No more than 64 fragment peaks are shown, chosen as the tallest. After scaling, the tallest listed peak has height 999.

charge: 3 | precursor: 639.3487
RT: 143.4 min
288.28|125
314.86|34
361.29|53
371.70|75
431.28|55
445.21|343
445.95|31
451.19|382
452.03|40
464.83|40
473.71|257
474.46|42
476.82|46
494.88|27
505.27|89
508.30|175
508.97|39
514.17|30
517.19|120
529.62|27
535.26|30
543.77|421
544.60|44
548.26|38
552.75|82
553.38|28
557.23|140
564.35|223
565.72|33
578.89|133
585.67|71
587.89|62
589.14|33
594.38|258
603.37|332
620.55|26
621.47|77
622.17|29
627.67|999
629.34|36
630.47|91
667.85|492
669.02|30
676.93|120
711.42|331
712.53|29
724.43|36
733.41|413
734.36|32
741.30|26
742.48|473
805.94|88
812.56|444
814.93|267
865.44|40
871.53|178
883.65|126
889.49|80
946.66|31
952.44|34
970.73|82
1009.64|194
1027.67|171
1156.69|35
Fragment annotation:
ion	m/z
y2+	288.28
y3+	451.19
y4+	564.35
y5+	711.42
y6+	812.56
y7+	883.65
y8+	970.73
y9+	1027.67
y10++	587.89
b1+	361.29
b3+	557.23
b5+	742.48
b6+	889.49
b7+	946.66
b7++	473.71
b8++	517.19
b9++	552.75
b10++	603.37
b11++	676.93
b12++	733.41
b13++	814.93
y9-H2O+	1009.64
y9-H2O++	505.27
y10-H2O+	1156.69
y10-H2O++	578.89
b8-H2O++	508.30
b9-H2O++	543.77
b10-H2O++	594.38
b11-H2O++	667.85
b13-H2O++	805.94
b14++ or b6-H2O+	871.53
y3+ iso1	452.03
y5+ iso1	712.53
Proposed sequence: [TMT6plex]-MPVANFGSATFLYIR (confidence 0.99)
Molecular formula: C87[13C]4H139N20[15N]O22S
Calculated mass: 1915.0229 Da
Precursor error: +0.7 ppm
Explained intensity: 72%
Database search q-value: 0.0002
Measured neutral mass: 1915.024 Da

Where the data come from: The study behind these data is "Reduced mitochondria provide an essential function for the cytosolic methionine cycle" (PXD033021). organism=Paratrimastix pyriformis. Conditions of this sample: material: cells; tmt channels: differential centrifugation subcellular fractions (LOPIT). Cleaved with trypsin. Fragmentation by CID; spectra measured on Orbitrap Fusion. Low-resolution MS/MS; allow 0.5 m/z on fragment masses.